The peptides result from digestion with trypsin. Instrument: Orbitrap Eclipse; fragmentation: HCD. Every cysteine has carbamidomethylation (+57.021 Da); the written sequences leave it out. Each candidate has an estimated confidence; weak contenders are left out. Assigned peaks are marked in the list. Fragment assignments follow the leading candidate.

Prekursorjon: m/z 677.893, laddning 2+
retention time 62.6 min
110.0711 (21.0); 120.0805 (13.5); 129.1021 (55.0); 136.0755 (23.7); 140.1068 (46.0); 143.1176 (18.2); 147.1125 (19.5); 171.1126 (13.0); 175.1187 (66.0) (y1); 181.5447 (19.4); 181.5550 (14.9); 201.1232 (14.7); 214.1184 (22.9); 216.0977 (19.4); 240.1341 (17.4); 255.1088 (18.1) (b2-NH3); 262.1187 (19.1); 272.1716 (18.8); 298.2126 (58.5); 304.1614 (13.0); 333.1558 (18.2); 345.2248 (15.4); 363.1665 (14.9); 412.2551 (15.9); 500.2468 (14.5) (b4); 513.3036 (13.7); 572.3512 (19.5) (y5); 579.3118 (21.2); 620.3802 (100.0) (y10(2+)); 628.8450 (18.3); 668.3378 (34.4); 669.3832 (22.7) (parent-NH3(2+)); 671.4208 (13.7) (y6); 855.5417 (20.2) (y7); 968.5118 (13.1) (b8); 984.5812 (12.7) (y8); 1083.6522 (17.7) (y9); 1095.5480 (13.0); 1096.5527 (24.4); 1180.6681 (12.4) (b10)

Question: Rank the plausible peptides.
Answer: DRVEK[Propionyl]VGQVIR - 90%

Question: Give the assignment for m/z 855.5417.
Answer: The signal at m/z 855.5417 is annotated y7: the last 7 residues (KVGQVIR), charge 1+.

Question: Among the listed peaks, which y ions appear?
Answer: y1, y5, y6, y7, y8, y9 and y10.

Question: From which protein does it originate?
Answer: Rab GDP dissociation inhibitor beta (GDI2, P50395, Homo sapiens), residues 289 to 299.